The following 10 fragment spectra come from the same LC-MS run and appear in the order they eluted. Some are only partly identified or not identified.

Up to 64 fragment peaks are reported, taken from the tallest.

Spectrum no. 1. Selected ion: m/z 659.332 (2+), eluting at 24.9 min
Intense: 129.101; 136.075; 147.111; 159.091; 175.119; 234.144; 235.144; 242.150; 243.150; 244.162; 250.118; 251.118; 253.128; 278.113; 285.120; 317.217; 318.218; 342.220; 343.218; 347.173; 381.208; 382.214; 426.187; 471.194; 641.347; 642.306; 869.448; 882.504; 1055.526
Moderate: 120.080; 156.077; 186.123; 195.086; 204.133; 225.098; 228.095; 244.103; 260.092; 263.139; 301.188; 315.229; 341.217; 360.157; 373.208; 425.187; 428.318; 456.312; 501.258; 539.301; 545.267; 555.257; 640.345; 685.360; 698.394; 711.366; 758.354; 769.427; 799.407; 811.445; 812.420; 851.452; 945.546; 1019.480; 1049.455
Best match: VYWGTATTGKPH (confidence 0.99)
Modifications: none
Cleavages seen: 8 of 11
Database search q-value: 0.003
Neutral mass: 1316.649 Da
Assigned peaks: Y immonium at 136.075, y1 at 156.077, W immonium at 159.091, a2 at 235.144, y2 at 253.128, b2 at 263.139, y5 at 539.301, y6 at 640.345, y7 at 711.366, y8 at 812.420, y9-18 at 851.452, y9 at 869.448, y10 at 1055.526

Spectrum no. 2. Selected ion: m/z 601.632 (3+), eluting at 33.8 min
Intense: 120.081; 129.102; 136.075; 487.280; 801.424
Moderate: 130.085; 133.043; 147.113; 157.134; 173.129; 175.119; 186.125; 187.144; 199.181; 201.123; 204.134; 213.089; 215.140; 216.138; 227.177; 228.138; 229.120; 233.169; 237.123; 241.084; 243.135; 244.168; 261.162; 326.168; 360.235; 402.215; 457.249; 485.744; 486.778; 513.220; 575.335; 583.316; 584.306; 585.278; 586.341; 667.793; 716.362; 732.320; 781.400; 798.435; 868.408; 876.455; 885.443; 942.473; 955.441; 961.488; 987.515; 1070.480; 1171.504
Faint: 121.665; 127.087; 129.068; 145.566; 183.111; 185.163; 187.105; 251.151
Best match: LLLEYTDSSYEEK[+57.0215]R (confidence 0.75)
Neutral mass: 1801.874 Da
Assigned peaks: Y immonium at 136.075, y1 at 175.119, a2 at 199.181, b2 at 227.177, y2 at 360.235, y10^2 at 667.793, y11^2 at 732.320, y6 at 868.408, y7 at 955.441, y8 at 1070.480, y9 at 1171.504

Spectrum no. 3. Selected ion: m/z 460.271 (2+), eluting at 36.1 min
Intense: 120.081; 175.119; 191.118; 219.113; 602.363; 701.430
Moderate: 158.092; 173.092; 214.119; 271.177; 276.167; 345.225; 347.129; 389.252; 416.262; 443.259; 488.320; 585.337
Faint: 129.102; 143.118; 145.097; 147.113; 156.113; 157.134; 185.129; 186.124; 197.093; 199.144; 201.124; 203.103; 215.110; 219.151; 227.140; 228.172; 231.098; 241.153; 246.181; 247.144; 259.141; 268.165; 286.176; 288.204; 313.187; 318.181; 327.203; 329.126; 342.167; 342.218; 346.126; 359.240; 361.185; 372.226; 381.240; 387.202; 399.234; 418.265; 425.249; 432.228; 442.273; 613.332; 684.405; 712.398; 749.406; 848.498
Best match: AFVNVLTR (confidence 0.99)
Modifications: none
Cleavages seen: 7 of 7
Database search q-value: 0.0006
Neutral mass: 918.527 Da
Assigned peaks: F immonium at 120.081, y1-17 at 158.092, y1 at 175.119, internal VN-28 at 186.124, a2 at 191.118, internal VN at 214.119, b2 at 219.113, internal FV-28 at 219.151, internal FV at 247.144, y2-17 at 259.141, y2 at 276.167, internal VNV at 313.187, b3 at 318.181, internal NVL at 327.203, internal FVN at 361.185, y3-17 at 372.226, y3 at 389.252, b4 at 432.228, y4 at 488.320, y5-17 at 585.337, y5 at 602.363, y6-17 at 684.405, y6 at 701.430, y7 at 848.498

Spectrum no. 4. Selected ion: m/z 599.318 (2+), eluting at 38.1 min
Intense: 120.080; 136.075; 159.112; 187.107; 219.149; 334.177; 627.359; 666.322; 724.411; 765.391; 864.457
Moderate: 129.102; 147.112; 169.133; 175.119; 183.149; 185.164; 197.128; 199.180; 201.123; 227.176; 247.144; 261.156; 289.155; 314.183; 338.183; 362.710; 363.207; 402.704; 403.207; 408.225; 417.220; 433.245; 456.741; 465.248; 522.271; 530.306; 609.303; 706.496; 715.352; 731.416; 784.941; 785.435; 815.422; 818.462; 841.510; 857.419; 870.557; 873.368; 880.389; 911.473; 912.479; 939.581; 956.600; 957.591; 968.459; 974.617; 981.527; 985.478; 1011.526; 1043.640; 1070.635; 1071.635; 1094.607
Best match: SVFVVGSGGFGGK (confidence 0.99)
Modifications: none
Cleavages seen: 10 of 12
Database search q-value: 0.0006
Neutral mass: 1196.621 Da
Assigned peaks: F immonium at 120.080, y1-18 at 129.102, y1 at 147.112, a2 at 159.112, b2 at 187.107, internal VF-28 at 219.149, internal VF at 247.144, y3 at 261.156, b3 at 334.177, y4 at 408.225, b4 at 433.245, y5 at 465.248, y6 at 522.271, y7 at 609.303, y8 at 666.322, y9 at 765.391, y10 at 864.457, y11 at 1011.526

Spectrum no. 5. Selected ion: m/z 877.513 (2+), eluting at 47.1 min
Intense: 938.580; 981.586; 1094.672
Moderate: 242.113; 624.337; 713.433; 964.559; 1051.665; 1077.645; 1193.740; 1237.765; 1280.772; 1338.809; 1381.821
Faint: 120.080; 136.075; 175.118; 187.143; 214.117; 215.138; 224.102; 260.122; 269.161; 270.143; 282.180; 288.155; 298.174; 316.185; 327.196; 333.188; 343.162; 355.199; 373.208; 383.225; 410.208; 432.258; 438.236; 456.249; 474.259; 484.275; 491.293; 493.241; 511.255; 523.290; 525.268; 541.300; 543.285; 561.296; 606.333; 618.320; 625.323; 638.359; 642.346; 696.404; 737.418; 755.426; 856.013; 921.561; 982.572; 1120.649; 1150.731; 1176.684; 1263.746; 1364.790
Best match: GTTITSVLPK[+43.0058]PALVASR (confidence 0.90)
Modifications: carbamylation on K10
Cleavages seen: 10 of 16
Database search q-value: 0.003
Neutral mass: 1753.011 Da
Assigned peaks: y1 at 175.118, internal TI-28 at 187.143, internal TI at 215.138, b3-18 at 242.113, b3 at 260.122, internal PK[+43.0058] at 269.161, internal TSV-18 at 270.143, internal PAL at 282.180, internal TSV at 288.155, y3 at 333.188, b4-18 at 355.199, b4 at 373.208, y4 at 432.258, b5-18 at 456.249, b5 at 474.259, y9^2 at 491.293, b6-18 at 543.285, b7-18 at 642.346, y7-17 at 696.404, y7 at 713.433, b8-18 at 755.426, y9-17 at 964.559, y9 at 981.586, y10-17 at 1077.645, y10 at 1094.672, b11-18 at 1120.649, y11 at 1193.740, y12-17 at 1263.746, y12 at 1280.772, y13-17 at 1364.790, y13 at 1381.821

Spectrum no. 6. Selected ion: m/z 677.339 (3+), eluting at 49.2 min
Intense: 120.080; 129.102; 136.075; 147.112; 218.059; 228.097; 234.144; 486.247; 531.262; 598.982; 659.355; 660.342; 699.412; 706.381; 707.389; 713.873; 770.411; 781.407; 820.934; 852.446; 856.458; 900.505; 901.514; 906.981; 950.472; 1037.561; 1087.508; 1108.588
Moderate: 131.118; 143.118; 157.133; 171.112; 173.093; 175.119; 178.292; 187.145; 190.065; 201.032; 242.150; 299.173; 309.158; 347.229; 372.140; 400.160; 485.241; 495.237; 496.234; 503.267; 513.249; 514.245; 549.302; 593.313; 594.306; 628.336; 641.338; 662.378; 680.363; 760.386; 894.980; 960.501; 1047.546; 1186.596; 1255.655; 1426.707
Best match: GC[+57.0215]TATLGNFAK[+57.0215]ATFDAISK (confidence 0.90)
Modifications: carbamidomethylation on C2 and carbamidomethylation on K11
Cleavages seen: 14 of 18
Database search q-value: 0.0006
Neutral mass: 2028.995 Da
Assigned peaks: F immonium at 120.080, y1-18 at 129.102, y1 at 147.112, a2 at 190.065, b2 at 218.059, y2 at 234.144, y3 at 347.229, y11^2 at 628.336, y6 at 680.363, y13^2 at 713.873, y14^2 at 770.411, y7 at 781.407, y15^2 at 820.934, y8 at 852.446, y16^2 at 856.458, y17^2 at 906.981, y9 at 1037.561, y10 at 1108.588, y11 at 1255.655

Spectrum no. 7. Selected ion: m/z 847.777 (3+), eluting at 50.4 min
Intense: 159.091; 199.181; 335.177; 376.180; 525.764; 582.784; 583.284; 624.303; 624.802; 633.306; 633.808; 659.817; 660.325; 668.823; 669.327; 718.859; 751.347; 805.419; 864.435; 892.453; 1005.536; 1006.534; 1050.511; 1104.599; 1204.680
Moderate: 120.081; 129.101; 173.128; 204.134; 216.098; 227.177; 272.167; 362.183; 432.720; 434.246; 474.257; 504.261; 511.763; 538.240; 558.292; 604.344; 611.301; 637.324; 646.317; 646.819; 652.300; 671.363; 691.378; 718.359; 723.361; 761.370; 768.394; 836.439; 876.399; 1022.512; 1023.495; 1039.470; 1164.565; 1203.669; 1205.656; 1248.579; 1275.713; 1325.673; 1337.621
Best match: DREHGGVLWNTAVVISNSGLVMGK at M+2 (confidence 0.99)
Modifications: none
Cleavages seen: 16 of 23
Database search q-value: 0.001
Neutral mass: 2540.309 Da (M+2 peak)
Assigned peaks: y1-18 at 129.101, W immonium at 159.091, y2 at 204.134, internal NT at 216.098, y3 at 335.177, b7^2 at 376.180, b8^2 at 432.720, y4 at 434.246, b9^2 at 525.764, b4 at 538.240, b10^2 at 582.784, b10^2 isotope at 583.284, y6 at 604.344, b11-18^2 at 624.303, b11-17^2 at 624.802, b11^2 at 633.306, b11^2 isotope at 633.808, b12-18^2 at 659.817, b12-18^2 isotope at 660.325, b12^2 at 668.823, b12^2 isotope at 669.327, y7 at 691.378, b13^2 at 718.359, b13^2 isotope at 718.859, b7 at 751.347, y8 at 805.419, a8 at 836.439, b8 at 864.435, y9 at 892.453, y10 at 1005.536, y10 isotope at 1006.534, a9 at 1022.512, b9 at 1050.511, y11 at 1104.599, b10 at 1164.565, y12 at 1203.669, y12 isotope at 1204.680, b11-17 at 1248.579

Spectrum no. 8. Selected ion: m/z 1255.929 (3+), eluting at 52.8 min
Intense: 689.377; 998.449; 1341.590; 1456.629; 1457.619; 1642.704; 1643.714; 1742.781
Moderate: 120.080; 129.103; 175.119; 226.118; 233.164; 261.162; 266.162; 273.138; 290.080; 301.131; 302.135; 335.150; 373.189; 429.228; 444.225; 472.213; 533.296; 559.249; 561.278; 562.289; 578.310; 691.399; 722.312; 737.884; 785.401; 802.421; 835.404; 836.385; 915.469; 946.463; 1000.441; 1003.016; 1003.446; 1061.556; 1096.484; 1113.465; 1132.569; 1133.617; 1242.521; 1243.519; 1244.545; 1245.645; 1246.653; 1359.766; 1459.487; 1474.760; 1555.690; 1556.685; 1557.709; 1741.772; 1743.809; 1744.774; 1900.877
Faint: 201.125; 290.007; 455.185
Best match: LFYHKPQ[+0.9840]FAILDEC[+57.0215]TSAVSVDVEDYIYSHC[+57.0215]R at M+2 (confidence 0.75) or LFYHKPQFAILDEC[+57.0215]TSAVSVDVEDYIYSHC[+57.0215]R at M+3 (confidence 0.15)
The extra dalton could be deamidation or an isotope peak.
Neutral mass: 3764.765 Da (M+2 peak)
Assigned peaks, taking the likeliest candidate: F immonium at 120.080, y1 at 175.119, a2 at 233.164, b2 at 261.162, internal HK at 266.162, internal EC[+57.0215] at 290.080, internal YH at 301.131, internal SVD at 302.135, y2 at 335.150, internal YHK at 429.228, y3-17 at 455.185, y3 at 472.213, y4 at 559.249, b4 at 561.278, b5 at 689.377, y5 at 722.312, b12^2 at 737.884, b13^2 at 802.421, y6 at 835.404, b7 at 915.469, y7 at 998.449, y8 at 1113.465, y9 at 1242.521, y9 isotope at 1243.519, b10 at 1246.653, y10 at 1341.590, b11 at 1359.766, y11 at 1456.629, b12 at 1474.760, y12 at 1555.690, y12 isotope at 1556.685, y13 at 1642.704, y13 isotope at 1643.714, y14 at 1741.772, y14 isotope at 1742.781, y29-17^2 at 1743.809

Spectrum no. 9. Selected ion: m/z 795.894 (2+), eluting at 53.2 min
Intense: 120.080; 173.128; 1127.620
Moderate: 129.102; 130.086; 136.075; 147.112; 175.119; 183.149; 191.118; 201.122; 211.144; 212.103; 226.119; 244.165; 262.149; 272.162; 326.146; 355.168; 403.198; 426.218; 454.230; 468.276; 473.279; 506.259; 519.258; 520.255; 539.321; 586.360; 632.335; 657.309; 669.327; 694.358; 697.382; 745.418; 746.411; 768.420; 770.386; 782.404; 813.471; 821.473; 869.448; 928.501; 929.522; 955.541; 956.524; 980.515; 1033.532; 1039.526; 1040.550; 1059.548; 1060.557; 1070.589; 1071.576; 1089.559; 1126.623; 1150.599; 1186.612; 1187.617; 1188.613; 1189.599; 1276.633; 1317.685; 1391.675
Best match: SLNSEMDN[+0.9840]ILANLR (confidence 0.90)
Modifications: deamidation on N8
Cleavages seen: 8 of 13
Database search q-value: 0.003
Neutral mass: 1589.773 Da
Assigned peaks: a2 at 173.128, y1 at 175.119, b2 at 201.122, y4 at 473.279, y5 at 586.360, y8 at 929.522, y9 at 1060.557, y10 at 1189.599, y11 at 1276.633

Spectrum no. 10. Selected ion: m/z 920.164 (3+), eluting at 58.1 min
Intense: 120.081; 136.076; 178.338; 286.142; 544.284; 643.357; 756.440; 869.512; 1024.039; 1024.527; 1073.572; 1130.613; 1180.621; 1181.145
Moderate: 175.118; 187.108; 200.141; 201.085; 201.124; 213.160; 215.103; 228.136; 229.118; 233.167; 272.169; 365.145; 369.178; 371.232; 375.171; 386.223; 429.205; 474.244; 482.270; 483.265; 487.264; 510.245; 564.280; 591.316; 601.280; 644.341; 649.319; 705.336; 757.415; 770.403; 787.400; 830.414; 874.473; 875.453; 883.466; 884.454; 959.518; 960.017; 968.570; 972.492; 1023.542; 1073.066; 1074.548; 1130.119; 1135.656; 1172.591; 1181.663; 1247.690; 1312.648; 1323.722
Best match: none found
Neutral mass: 2757.470 Da

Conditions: Organism: Mus musculus. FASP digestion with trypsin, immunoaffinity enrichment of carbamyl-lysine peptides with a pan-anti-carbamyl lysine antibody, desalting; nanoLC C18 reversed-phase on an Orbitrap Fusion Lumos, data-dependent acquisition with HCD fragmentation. Sample details: material: liver; extract: carbamyl-lysine peptide immunoenrichment. The sample was digested using trypsin. Fragmentation: HCD; instrument: Orbitrap Fusion Lumos.